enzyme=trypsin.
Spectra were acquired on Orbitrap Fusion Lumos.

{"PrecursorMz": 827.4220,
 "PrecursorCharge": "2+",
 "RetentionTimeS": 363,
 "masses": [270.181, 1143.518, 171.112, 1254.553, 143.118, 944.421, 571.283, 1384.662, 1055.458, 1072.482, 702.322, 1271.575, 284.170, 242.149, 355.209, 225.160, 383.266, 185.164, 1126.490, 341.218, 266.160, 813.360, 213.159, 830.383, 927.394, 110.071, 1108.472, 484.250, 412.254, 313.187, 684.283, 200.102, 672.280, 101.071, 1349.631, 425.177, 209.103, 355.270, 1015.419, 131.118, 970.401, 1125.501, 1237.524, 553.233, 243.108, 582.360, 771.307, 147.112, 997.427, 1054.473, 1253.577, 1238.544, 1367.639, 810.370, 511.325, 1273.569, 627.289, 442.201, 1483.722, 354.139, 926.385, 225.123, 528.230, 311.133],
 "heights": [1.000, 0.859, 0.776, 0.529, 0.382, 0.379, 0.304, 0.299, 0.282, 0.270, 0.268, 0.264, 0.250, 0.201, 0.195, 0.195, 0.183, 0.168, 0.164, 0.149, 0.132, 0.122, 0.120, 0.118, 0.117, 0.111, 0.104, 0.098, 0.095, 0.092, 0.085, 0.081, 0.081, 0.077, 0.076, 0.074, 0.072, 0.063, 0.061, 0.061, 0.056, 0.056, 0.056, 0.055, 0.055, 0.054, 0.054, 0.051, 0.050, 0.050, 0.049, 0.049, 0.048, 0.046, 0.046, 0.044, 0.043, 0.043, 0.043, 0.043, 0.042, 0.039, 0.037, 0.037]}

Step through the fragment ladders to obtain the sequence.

For precursor m/z 827.4220 and charge 2+: neutral mass 1652.829 Da.

y series from the C-terminal end, starting value H2O + H+ (19.018):
y1 147.112: +128.094 = K
y2 284.170: +137.058 = H
y3 355.209: +71.039 = A
y4 484.250: +129.041 = E
y5 571.283: +87.033 = S
y6 702.322: +131.039 = M
y7 830.383: +128.061 = Q
y8 944.421: +114.038 = N
y9 1072.482: +128.061 = Q
y10 1143.518: +71.036 = A
y11 1271.575: +128.057 = Q
y12 1384.662: +113.087 = L/I
y13 1483.722: +99.060 = V
Beyond the last y ion, up to the whole peptide (MH+): 170.11 = maybe A + V, or G + L/I; order not shown

b series, N-terminal end first, starting from the mass of a proton (1.007):
b2 171.112: +170.105 = maybe A + V, or G + L/I; order not shown
b3 270.181: +99.069 = V
b4 383.266: +113.085 = L/I
b5 511.325: +128.059 = Q
b6 582.360: +71.035 = A

Combined: [gap 170.105]VLQAQNQMSEAHK. These steps give only the mass of each gap. I and L are not distinguished.

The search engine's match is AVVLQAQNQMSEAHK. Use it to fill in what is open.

170.105: AV, 170.106 by calculation
The peptide's calculated mass is 1652.830 Da.

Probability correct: 0.99
Interpreted peaks: 101.071: immonium Q, 110.071: immonium H, 143.118: a2, 147.112: y1, 171.112: b2, 185.164: internal VL-CO, 200.102: internal QA, 209.103: internal AH, 213.159: internal VL, 242.149: internal LQ, 243.108: internal QN, 266.160: y2-H2O, 270.181: b3, 284.170: y2, 313.187: internal LQA, 341.218: internal VLQ, 355.209: y3, 355.270: a4, 383.266: b4, 412.254: internal VLQA, 425.177: internal SEAH, 442.201: internal QAQN, 484.250: y4, 511.325: b5, 528.230: y9-NH3^2, 571.283: y5, 582.360: b6, 627.289: y11-H2O^2, 702.322: y6, 813.360: y7-NH3, 830.383: y7, 927.394: y8-NH3, 944.421: y8, 1054.473: y9-H2O, 1055.458: y9-NH3, 1072.482: y9, 1125.501: y10-H2O, 1126.490: y10-NH3, 1143.518: y10, 1253.577: y11-H2O, 1254.553: y11-NH3, 1271.575: y11, 1367.639: y12-NH3, 1384.662: y12, 1483.722: y13